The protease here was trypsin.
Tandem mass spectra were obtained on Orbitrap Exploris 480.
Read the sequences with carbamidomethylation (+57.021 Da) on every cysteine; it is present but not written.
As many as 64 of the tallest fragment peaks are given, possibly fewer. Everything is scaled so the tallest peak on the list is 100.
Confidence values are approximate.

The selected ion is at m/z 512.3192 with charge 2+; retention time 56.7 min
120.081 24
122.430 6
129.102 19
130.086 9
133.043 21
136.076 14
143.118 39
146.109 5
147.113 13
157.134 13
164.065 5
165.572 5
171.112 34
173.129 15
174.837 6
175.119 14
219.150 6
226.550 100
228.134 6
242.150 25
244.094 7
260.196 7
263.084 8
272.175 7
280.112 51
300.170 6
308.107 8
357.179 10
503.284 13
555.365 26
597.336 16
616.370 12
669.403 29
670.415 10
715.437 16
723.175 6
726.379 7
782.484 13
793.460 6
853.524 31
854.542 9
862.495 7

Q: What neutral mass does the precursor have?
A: By the relation M = (m/z − 1.00728) × 2, M is 1022.624 Da.

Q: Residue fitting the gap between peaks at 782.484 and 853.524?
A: Taking the difference yields 71.040, in agreement with alanine (A), residue mass 71.037.

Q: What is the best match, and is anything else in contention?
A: AVAINPLLGR (high, 99%)

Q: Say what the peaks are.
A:
175.12 y1+
555.37 y5+
669.40 y6+
782.48 y7+
853.52 y8+
171.11 b2+
242.15 b3+
143.12 a2+

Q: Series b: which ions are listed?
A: b2 and b3.

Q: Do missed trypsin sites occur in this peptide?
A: None.

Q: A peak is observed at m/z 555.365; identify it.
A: Ion: y5+. m/z: 555.365. Corresponds to the last 5 residues (PLLGR), charge 1+.

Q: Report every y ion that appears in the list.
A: y1, y5, y6, y7 and y8.